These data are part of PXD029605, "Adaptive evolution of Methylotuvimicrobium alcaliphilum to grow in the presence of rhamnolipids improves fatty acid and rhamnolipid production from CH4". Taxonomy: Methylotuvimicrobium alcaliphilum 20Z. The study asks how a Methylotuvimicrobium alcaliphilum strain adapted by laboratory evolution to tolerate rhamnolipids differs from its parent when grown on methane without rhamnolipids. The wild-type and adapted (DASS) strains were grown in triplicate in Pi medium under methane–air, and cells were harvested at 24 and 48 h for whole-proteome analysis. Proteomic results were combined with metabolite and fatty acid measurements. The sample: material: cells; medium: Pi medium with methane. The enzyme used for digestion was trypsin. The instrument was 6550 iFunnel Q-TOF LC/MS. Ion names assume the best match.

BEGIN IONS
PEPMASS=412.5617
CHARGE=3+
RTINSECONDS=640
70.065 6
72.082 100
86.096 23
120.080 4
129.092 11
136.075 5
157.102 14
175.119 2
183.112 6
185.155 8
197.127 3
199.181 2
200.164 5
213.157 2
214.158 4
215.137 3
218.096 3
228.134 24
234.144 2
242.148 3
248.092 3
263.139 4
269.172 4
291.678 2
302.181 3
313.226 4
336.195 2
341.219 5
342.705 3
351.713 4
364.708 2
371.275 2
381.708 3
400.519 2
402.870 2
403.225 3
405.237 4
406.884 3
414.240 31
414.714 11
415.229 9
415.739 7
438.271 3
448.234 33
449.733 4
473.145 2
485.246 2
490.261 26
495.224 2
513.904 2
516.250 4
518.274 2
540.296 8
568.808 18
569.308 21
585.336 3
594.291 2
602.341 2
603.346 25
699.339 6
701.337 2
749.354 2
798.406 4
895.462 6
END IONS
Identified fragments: [(234.144, "y2"), (485.246, "y4"), (699.339, "y6"), (798.406, "y7"), (895.462, "y8"), (448.234, "y8(2+)"), (540.296, "y10(2+)"), (568.808, "y11(2+)"), (228.134, "b3"), (341.219, "b4"), (438.271, "b5"), (406.884, "prec-NH3(3+)"), (197.127, "PV internal"), (242.148, "GAL internal"), (70.065, "imm(P)"), (72.082, "imm(V)"), (86.096, "imm(L/I)"), (569.308, "y11(2+) 13C")]
Likeliest peptide: VGALPVVDHNSK (confidence 99%)
Formula: C54H90N16O17; Explained intensity: 51%; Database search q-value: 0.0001; Neutral mass: 1234.663 Da